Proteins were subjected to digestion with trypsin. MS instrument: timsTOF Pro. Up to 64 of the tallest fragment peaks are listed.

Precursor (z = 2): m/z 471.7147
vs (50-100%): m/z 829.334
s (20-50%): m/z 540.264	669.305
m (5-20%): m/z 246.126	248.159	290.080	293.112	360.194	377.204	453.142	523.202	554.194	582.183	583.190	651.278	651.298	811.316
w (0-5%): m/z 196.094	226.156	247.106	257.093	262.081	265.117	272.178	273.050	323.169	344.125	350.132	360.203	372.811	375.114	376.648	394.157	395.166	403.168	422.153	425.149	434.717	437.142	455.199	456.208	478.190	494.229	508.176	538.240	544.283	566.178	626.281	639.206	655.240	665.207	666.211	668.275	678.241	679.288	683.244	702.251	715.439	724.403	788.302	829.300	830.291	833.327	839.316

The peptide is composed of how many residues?
Its length is 7 residues.

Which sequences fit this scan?
IC[+57.0215]EYETK
Posterior probability: 0.99

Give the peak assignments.
248.16	y2
377.20	y3
540.26	y4
669.31	y5
829.33	y6
403.17	b3
651.30	y5-18
811.32	y6-18
246.13	a2
265.12	internal EY-28
290.08	internal C[+57.0215]E
293.11	internal EY
394.16	internal YET
422.15	internal EYE
453.14	internal C[+57.0215]EY
523.20	internal EYET
582.18	internal C[+57.0215]EYE

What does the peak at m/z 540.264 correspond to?
The peak at m/z 540.264 comes from y4, that is, the last 4 residues (YETK), charge 1+.

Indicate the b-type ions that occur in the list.
b3.